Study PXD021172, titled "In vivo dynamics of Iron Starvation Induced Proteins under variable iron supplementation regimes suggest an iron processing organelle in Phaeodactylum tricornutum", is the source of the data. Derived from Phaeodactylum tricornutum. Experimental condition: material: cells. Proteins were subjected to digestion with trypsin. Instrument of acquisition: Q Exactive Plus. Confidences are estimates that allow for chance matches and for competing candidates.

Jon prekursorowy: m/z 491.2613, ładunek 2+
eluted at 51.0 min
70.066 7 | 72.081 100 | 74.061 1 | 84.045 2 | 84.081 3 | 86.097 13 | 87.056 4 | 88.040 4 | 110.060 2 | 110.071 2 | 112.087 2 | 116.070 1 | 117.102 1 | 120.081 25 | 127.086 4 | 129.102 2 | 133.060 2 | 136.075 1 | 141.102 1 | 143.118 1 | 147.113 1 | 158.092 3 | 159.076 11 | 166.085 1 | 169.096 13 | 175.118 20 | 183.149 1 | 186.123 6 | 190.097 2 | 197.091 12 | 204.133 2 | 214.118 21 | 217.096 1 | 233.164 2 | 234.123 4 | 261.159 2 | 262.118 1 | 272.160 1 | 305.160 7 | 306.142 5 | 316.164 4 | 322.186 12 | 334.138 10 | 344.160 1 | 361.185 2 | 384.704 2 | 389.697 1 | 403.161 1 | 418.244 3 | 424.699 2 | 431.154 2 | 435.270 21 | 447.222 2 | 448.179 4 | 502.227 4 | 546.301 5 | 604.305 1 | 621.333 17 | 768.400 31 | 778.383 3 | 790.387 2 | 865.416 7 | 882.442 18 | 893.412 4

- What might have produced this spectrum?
  1) VNFE[Carbamidomethyl]IFR 90%

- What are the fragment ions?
  175.118 (y1+ +R) | 322.186 (y2+ +F) | 435.270 (y3+ +I) | 621.333 (y4+ +E[Carbamidomethyl]) | 768.400 (y5+ +F) | 384.704 (y5++) | 882.442 (y6+ +N) | 214.118 (b2+ +VN) | 361.185 (b3+ +F) | 158.092 (y1-NH3+) | 305.160 (y2-NH3+) | 418.244 (y3-NH3+) | 604.305 (y4-NH3+) | 865.416 (y6-NH3+) | 197.091 (b2-NH3+) | 344.160 (b3-NH3+) | 186.123 (a2+) | 233.164 (IF-CO internal) | 234.123 (NF-CO internal) | 261.159 (IF internal) | 262.118 (NF internal) | 306.142 (FE[Carbamidomethyl]-CO internal) | 334.138 (FE[Carbamidomethyl] internal) | 447.222 (FE[Carbamidomethyl]I internal) | 448.179 (NFE[Carbamidomethyl] internal) | 72.081 (immonium V) | 86.097 (immonium L/I) | 87.056 (immonium N) | 112.087 (immonium R-NH3) | 120.081 (immonium F)